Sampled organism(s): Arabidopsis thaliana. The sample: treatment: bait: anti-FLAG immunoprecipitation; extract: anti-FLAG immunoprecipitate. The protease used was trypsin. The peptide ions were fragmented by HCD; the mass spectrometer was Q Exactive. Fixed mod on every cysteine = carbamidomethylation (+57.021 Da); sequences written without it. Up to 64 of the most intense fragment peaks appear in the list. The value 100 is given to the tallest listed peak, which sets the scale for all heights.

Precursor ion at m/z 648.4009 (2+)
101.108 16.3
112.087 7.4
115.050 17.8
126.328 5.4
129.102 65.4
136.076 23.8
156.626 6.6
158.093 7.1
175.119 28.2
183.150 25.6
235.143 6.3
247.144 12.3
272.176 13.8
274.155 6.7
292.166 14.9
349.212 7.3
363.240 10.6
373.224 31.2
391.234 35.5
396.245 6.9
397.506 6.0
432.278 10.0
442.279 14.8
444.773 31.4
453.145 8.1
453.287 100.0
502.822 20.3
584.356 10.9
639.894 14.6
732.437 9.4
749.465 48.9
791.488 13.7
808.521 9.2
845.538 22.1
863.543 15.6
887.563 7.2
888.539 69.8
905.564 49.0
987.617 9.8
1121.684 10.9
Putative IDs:
1) KYVPPLRPIGR | 0.70
2) KYVPPIRPIGR | 0.25
Peak assignments (top candidate):
453.29 y8^2
888.54 y8-NH3
905.56 y8
391.23 b3
444.77 y8-NH3^2
373.22 b3-H2O
175.12 y1
136.08 immonium Y
502.82 y9^2
101.11 a1
292.17 b2
442.28 y4
639.89 p-NH3^2
791.49 y7-NH3
1121.68 b10
584.36 y10^2
363.24 a3
987.62 y9-NH3
808.52 y7
112.09 immonium R-NH3
158.09 y1-NH3
396.25 y7-NH3^2
274.16 b2-H2O